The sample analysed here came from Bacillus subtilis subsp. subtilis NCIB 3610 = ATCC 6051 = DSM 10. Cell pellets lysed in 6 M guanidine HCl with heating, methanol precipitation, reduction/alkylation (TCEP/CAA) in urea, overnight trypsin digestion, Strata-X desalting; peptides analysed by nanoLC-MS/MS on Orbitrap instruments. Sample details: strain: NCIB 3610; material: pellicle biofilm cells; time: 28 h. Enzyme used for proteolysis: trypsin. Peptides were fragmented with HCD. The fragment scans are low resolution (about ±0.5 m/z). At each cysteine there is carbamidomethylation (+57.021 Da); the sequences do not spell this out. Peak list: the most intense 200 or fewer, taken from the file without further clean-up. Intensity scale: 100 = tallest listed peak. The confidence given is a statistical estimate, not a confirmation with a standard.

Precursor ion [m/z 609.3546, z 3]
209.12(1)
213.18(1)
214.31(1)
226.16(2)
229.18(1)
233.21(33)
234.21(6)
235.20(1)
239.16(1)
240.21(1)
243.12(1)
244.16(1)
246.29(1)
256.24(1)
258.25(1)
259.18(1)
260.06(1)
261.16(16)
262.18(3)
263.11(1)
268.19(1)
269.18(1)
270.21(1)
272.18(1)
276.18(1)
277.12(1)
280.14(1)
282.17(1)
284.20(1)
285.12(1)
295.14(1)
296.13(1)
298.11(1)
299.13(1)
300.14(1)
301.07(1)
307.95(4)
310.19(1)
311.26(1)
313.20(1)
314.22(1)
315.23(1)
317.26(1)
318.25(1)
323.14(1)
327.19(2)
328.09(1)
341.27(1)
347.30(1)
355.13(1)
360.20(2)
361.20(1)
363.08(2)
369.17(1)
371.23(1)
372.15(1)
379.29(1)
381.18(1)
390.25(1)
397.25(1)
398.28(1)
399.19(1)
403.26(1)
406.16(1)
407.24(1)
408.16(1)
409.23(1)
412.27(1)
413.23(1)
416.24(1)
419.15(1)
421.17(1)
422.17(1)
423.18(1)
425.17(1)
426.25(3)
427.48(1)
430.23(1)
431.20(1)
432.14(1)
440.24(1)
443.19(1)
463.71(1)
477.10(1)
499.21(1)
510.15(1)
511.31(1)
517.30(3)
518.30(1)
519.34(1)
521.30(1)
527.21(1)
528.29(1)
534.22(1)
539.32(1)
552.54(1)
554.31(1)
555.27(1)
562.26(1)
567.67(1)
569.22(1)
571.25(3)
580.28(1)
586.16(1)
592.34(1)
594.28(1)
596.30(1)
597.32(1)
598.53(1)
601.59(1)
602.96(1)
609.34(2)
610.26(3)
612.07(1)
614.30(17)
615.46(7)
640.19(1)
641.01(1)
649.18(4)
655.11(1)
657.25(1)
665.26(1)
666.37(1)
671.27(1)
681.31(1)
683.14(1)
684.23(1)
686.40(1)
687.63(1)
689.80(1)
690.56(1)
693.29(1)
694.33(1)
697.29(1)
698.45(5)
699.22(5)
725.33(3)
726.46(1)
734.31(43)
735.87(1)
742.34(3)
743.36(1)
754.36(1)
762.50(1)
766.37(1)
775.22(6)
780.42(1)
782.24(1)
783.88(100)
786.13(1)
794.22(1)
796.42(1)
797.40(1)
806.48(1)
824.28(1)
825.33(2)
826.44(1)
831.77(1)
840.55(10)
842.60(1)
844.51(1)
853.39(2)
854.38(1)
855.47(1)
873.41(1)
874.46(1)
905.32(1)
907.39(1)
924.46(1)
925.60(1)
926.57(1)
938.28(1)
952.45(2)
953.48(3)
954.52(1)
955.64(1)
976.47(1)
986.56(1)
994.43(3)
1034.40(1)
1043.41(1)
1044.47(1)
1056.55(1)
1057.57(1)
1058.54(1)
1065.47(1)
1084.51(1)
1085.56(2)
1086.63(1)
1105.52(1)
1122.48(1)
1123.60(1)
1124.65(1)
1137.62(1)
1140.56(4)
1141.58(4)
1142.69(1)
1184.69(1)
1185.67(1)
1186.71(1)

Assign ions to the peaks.
mz,ion
517.30,y(5)
614.30,y(6) +P
742.34,y(7) +Q
1140.56,y(11)
571.25,y(11)^2
698.45,y(13)^2 +VR
734.31,y(14)^2 +A
783.88,y(15)^2 +V
261.16,b(2) +FL
840.55,b(8)
953.48,b(9) +L
233.21,a(2)
518.30,y(5) 13C
615.46,y(6) 13C
743.36,y(7) 13C
954.52,b(9) 13C

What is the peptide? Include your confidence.
FLVAVRPGLMQPSLAAR
Assignment confidence: very high, 99%

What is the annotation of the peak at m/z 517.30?
At m/z 517.30 the ion is y(5), which denotes the last 5 residues (SLAAR), charge 1+.

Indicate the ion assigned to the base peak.
m/z 783.88 is labelled y(15)^2, which refers to the last 15 residues (VAVRPGLMQPSLAAR), charge 2+.